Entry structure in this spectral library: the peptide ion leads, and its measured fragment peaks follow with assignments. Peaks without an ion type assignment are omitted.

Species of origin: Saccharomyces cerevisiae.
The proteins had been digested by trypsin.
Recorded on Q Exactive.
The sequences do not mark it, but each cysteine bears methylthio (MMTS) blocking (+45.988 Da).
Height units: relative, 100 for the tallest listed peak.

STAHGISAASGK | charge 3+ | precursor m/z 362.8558
84.081 : 27 [immonium K-NH3]; 86.097 : 100 [immonium L/I]; 110.072 : 66 [immonium H]; 117.066 : 20 [int SG-CO];
129.102 : 31 [y1-H2O]; 130.087 : 16 [y1-NH3]; 131.082 : 14 [int SA-CO]; 143.082 : 19 [int AA];
145.061 : 21 [int SG]; 147.113 : 27 [y1]; 159.077 : 12 [int SA]; 161.092 : 16 [a2];
171.077 : 3 [b2-H2O]; 173.128 : 16 [int IS-CO]; 181.108 : 5 [int AH-CO]; 186.124 : 12 [y2-H2O];
189.087 : 11 [b2]; 201.124 : 3 [int IS]; 204.135 : 31 [y2]; 209.103 : 32 [int AH];
260.640 : 3 [y6++]; 266.127 : 8 [int AHG]; 291.166 : 54 [y3]; 310.152 : 5 [int TAH];
344.195 : 10 [y4-H2O]; 369.187 : 4 [a4]; 397.181 : 4 [b4]; 414.222 : 29 [y9++];
426.212 : 3 [a5]; 433.239 : 23 [y5]; 454.205 : 12 [b5]; 520.272 : 34 [y6];
636.311 : 11 [b7-H2O]; 690.381 : 36 [y8]; 707.339 : 5 [b8-H2O]
Probability correct: 0.99